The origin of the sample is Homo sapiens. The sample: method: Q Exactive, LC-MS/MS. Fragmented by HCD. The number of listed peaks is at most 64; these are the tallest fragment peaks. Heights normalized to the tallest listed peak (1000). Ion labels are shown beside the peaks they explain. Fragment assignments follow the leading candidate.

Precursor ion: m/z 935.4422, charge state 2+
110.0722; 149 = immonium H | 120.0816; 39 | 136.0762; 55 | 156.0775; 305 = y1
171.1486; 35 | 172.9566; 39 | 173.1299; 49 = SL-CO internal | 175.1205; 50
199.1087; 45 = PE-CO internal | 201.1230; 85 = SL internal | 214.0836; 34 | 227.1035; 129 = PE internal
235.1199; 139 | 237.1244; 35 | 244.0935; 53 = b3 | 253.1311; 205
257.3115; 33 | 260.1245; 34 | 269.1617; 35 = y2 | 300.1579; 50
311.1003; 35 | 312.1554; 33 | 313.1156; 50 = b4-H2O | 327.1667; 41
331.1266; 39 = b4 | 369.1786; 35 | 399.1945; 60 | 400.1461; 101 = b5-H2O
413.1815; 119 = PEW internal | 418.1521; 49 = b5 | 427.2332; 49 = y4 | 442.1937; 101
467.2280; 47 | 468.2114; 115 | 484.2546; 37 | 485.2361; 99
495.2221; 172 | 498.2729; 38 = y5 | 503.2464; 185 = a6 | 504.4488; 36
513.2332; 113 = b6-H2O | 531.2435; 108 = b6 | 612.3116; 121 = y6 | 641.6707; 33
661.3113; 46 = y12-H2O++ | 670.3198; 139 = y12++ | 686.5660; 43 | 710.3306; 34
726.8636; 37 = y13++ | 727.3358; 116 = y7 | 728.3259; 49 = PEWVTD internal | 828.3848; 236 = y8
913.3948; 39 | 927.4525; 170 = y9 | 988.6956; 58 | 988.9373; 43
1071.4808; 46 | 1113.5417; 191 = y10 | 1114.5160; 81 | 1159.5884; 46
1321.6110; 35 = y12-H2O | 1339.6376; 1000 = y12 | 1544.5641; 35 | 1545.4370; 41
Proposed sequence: ADGSSLPEWVTDNAGTLH - firm, 99%
Modifications: none; Precursor mass error: +8.4 ppm; Intensity explained: 65%; Protein: Inactive tyrosine-protein kinase 7 (PTK7, Q13308); Protein positions: 539-556; Protein's organism: Homo sapiens; Precursor neutral mass: 1868.870 Da